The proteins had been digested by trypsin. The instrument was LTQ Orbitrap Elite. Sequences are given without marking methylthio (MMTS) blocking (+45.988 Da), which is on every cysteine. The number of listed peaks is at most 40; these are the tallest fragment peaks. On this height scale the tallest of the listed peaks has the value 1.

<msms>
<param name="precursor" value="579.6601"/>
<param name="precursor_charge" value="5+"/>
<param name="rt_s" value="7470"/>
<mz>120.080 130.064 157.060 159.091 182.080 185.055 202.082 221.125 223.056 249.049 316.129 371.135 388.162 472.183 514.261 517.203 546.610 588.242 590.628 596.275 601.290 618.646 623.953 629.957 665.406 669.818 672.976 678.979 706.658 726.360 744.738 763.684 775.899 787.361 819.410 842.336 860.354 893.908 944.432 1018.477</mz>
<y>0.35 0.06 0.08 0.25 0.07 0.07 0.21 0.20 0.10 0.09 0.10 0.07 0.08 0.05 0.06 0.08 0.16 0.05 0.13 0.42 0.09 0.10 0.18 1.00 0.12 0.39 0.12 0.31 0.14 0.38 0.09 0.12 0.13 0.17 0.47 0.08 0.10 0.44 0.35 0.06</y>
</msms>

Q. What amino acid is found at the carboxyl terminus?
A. K (lysine).

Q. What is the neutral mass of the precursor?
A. Mass (neutral) 2893.264 Da, computed as (m/z − 1.00728) × 5.

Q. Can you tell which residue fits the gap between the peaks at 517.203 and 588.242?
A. Observed difference: 71.039. Matching residue: alanine (A). Residue mass: 71.037.

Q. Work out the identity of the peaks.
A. y4 = 514.261, y10(2+) = 601.290, y11(2+) +H = 669.818, y12(2+) +L = 726.360, y13(2+) +V = 775.899, y14(2+) +S = 819.410, y14(3+) = 546.610, y15(2+) +C = 893.908, y15(3+) = 596.275, y16(2+) +T = 944.432, y16(3+) = 629.957, y17(3+) +F = 678.979, b2 +SN = 202.082, b3 +W = 388.162, b4 +E = 517.203, b5 +A = 588.242, b8 +GNT = 860.354, b2-17 = 185.055, b3-17 = 371.135, b8-18 = 842.336, int(WE) = 316.129, imm F = 120.080, imm W = 159.091

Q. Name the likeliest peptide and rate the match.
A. SNWEAGNTFTCSVLHEGLHNHHTEK 99%

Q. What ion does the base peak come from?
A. It is y16(3+) at m/z 629.957: the last 16 residues (TCSVLHEGLHNHHTEK), charge 3+.

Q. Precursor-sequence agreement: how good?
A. Calc. m/z 579.6605, error -0.7 ppm.

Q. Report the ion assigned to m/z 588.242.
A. The peak at m/z 588.242 comes from b5, that is, the first 5 residues (SNWEA), charge 1+.